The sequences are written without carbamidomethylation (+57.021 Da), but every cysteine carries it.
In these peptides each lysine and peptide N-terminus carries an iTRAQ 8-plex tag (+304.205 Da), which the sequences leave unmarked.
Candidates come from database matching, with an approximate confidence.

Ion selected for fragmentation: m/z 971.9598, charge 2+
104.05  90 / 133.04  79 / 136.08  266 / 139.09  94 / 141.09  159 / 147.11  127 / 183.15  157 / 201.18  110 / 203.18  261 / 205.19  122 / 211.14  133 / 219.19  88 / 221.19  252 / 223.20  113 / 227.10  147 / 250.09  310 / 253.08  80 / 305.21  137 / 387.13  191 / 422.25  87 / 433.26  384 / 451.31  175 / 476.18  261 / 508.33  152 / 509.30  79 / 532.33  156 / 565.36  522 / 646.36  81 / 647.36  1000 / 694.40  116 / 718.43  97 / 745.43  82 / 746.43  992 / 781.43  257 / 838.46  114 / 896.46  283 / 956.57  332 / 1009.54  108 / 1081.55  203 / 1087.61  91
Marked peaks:
  133.04 imm C(cam)
  250.09 y2+
  476.18 y4+
  509.30 b2+
  838.46 b5+
  1081.55 b8+
ID: GFITDGADILCPECA
Confidence: 0.65

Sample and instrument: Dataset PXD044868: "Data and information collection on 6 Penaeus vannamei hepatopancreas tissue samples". In terms of species, the sample is from Penaeus vannamei. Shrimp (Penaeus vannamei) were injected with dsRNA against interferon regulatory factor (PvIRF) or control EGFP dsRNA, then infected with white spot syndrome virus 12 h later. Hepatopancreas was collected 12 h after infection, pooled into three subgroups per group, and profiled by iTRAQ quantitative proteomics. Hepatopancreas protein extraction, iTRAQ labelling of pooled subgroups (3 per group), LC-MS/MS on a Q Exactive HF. Experimental condition: material: hepatopancreas; treatment: white spot syndrome virus infection; time: 12 h post infection. The sample was digested using trypsin. The mass spectrometer was Q Exactive HF.